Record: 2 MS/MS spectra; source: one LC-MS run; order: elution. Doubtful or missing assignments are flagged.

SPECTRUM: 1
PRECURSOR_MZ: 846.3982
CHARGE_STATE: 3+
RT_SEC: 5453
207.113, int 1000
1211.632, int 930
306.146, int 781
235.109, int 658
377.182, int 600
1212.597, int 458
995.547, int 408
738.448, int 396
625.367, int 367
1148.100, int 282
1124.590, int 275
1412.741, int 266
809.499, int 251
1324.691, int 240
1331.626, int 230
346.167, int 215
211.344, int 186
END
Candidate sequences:
* AYAAVEEDEM[Oxidation]SLSEGEAIEVIHK as its M+1 isotope (90%)
Ions assigned: {"625.367": "y(5)", "738.448": "y(6)", "809.499": "y(7)", "995.547": "y(9)", "1124.590": "y(10)", "1211.632": "y(11)", "1324.691": "y(12)", "235.109": "b(2)", "306.146": "b(3)", "377.182": "b(4)", "207.113": "a(2)"}

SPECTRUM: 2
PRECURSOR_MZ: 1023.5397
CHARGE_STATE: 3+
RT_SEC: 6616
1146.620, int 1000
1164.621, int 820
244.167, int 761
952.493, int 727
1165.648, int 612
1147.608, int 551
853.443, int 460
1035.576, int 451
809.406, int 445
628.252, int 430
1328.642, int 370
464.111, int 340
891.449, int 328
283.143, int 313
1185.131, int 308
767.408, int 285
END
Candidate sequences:
* LSLSLHDSPLTPGQSEEIQLLHEEVAPK as its M+1 isotope (60%)
* other (40%)
Ions assigned: {"244.167": "y(2)", "809.406": "y(7)", "1035.576": "y(9)", "952.493": "y(17)^2", "853.443": "b(8)", "1164.621": "b(11)", "767.408": "b(15)^2", "1146.620": "b(11)-H2O", "283.143": "internal PGQ"}

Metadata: Material from Mus musculus was analysed. enzyme=trypsin. The mass spectrometer used was Orbitrap Exploris 480, with HCD as the fragmentation method.